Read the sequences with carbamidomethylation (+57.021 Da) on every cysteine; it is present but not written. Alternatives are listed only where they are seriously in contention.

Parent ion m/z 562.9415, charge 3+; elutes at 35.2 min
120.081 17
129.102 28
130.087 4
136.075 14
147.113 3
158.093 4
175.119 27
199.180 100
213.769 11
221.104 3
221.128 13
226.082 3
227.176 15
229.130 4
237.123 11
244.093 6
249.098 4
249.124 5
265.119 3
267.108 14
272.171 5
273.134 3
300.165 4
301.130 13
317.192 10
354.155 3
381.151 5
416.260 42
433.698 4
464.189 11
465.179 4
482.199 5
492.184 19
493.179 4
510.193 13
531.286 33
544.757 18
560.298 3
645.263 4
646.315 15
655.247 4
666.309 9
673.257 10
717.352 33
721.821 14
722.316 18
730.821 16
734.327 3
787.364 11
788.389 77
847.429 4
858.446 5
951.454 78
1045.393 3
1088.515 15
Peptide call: LIENEHYAADDVAAR - 99%
Theoretical neutral mass: 1685.8009 Da
Precursor mass error: +1.0 ppm
Cleavages seen: 12 of 14
Neutral mass: 1685.803 Da
Ions assigned: {"136.08": "immonium Y", "158.09": "y1-NH3", "175.12": "y1", "199.18": "a2", "226.08": "internal EN-H2O", "227.18": "b2", "229.13": "y2-NH3", "244.09": "internal EN", "249.10": "internal EH-H2O", "267.11": "internal EH", "273.13": "internal HY-CO", "300.17": "y3-NH3", "301.13": "internal HY", "317.19": "y3", "381.15": "internal NEH", "416.26": "y4", "510.19": "internal ENEH", "531.29": "y5", "544.76": "y10++", "646.32": "y6", "666.31": "y12++", "717.35": "y7", "721.82": "y13-H2O++", "722.32": "y13-NH3++", "730.82": "y13++", "787.36": "y14++", "788.39": "y8", "951.45": "y9", "1088.52": "y10"}

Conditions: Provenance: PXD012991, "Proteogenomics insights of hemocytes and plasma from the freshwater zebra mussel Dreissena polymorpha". The sample was taken from Dreissena polymorpha. Digestion enzyme: trypsin. Data were collected on Q Exactive.